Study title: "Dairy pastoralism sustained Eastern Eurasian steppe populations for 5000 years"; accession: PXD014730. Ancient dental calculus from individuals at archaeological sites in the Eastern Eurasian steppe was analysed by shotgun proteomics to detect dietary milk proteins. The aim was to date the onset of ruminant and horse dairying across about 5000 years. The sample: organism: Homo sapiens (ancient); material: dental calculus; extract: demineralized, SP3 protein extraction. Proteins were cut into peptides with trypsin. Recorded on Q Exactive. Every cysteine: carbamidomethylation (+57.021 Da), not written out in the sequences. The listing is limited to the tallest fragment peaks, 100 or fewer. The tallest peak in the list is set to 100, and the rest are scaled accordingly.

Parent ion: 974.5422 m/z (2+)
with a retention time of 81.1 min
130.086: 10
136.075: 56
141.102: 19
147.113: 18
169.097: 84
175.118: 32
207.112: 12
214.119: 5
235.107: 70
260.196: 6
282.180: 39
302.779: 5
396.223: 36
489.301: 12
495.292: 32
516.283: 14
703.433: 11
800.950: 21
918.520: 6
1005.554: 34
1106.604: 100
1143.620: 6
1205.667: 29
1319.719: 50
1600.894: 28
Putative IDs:
- YAIPAINVTSSQTLSAALK - confident
Monoisotopic mass: 1947.0677 Da | Cleavages seen: 12 of 18 | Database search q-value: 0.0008 | Order taken from the database: Y1-A2, P4-A5, S11-Q12, T13-L14, S15-A17
Peak assignments:
y1 +K	147.113
y2 +L	260.196
y5 +SAA	489.301
y7 +TL	703.433
y9 +SQ	918.520
y10 +S	1005.554
y11 +T	1106.604
y12 +V	1205.667
y13 +N	1319.719
y16 +PAI	1600.894
y16^2	800.950
b2 +YA	235.107
b5 +IPA	516.283
y1-17	130.086
a2	207.112
internal-PA-28	141.102
internal-PA	169.097
internal-NV	214.119
internal-AIP	282.180
internal-PAIN	396.223
internal-PAINV	495.292
Imm-Y	136.075